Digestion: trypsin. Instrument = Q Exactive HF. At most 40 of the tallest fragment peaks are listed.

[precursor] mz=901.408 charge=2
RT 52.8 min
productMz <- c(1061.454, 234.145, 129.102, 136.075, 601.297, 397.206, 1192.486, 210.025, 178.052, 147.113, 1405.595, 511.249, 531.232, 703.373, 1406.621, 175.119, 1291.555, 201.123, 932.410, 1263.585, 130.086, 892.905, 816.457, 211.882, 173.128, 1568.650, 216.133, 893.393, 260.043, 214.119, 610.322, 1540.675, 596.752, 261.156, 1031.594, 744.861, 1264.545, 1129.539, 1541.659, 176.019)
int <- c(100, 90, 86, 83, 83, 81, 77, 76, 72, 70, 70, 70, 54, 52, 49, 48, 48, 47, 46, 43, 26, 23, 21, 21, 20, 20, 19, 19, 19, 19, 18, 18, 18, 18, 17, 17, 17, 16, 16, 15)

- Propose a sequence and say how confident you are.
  {"IRDTDMAEEMVNYSK": 0.99}

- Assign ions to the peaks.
    1061.45 b9
  234.15 y2
  129.10 y1-H2O
  136.08 imm(Y)
  601.30 b5
  397.21 y3
  1192.49 b10
  147.11 y1
  1405.60 b12
  511.25 y4
  531.23 b9++
  1291.56 b11
  932.41 b8
  130.09 y1-NH3
  892.91 p-NH3++
  1568.65 b13
  216.13 y2-H2O
  214.12 internal VN
  610.32 y5
  1540.68 a13
  596.75 b10++

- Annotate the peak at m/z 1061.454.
  m/z 1061.454 is labelled b9, which refers to the first 9 residues (IRDTDMAEE), charge 1+.

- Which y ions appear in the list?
  y1, y2, y3, y4 and y5.

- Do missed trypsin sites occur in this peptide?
  1 skipped, after R2.